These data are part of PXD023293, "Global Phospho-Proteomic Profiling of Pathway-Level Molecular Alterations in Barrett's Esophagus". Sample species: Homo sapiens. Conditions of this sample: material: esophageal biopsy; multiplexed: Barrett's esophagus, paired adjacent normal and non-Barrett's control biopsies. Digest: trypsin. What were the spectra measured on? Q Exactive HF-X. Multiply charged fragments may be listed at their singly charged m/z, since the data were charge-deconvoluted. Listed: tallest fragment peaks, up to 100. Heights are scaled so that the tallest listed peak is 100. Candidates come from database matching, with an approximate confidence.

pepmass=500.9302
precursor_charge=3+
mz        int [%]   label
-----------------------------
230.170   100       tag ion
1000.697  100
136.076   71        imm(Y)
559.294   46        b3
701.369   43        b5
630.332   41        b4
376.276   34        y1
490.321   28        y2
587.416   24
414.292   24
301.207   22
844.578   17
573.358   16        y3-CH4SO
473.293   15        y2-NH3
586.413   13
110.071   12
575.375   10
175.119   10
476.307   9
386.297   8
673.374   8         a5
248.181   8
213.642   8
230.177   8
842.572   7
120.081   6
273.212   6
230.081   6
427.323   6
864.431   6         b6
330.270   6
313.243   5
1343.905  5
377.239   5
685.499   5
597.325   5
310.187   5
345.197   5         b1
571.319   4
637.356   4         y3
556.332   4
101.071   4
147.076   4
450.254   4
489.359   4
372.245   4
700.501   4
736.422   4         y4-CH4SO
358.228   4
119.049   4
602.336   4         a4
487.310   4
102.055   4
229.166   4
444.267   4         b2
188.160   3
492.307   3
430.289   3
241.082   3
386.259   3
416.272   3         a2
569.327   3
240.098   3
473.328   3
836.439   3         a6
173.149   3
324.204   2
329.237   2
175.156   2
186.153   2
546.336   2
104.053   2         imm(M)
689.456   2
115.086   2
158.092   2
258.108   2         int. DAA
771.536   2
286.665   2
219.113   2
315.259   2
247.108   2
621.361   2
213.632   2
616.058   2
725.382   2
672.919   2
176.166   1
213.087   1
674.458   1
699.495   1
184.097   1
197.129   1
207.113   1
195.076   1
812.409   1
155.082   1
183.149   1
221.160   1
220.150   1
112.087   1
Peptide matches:
  [+229.1629]-DVDAAYM[+15.9949]NK[+229.1629] - confident, 99%
Calculated monoisotopic mass: 1499.7696 Da
Error: -0.5 ppm
Matched intensity: 48%
Backbone bonds with an ion: 8 of 8
Order not shown by the fragments: none